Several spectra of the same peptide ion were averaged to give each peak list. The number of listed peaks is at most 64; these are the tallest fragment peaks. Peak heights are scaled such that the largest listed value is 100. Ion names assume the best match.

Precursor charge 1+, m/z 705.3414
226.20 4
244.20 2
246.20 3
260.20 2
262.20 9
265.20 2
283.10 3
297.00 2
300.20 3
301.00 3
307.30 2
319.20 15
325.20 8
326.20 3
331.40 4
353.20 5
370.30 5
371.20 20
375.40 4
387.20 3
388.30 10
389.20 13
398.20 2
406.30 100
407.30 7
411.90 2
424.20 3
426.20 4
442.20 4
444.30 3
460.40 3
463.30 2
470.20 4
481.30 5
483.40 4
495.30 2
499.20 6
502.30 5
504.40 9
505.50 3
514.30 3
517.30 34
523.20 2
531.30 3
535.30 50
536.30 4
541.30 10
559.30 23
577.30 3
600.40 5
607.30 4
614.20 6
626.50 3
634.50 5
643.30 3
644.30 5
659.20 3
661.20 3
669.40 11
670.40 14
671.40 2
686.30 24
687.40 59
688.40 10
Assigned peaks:
y2	262.20
y3	319.20
y4	406.30
y5	535.30
b6	559.30
y4-H2O	388.30
y4-NH3	389.20
y5-H2O	517.30
b6-H2O	541.30
precursor-H2O	687.40
y4+i	407.30
y5+i	536.30
Matches:
1) AVESGDK, probability 99%
Mods: none
Bond coverage: 5 of 6
Order not shown by the fragments: A1-V2

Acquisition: This one is from Escherichia coli. How were the ions fragmented? By CID. Fragment tolerance: 0.5 m/z.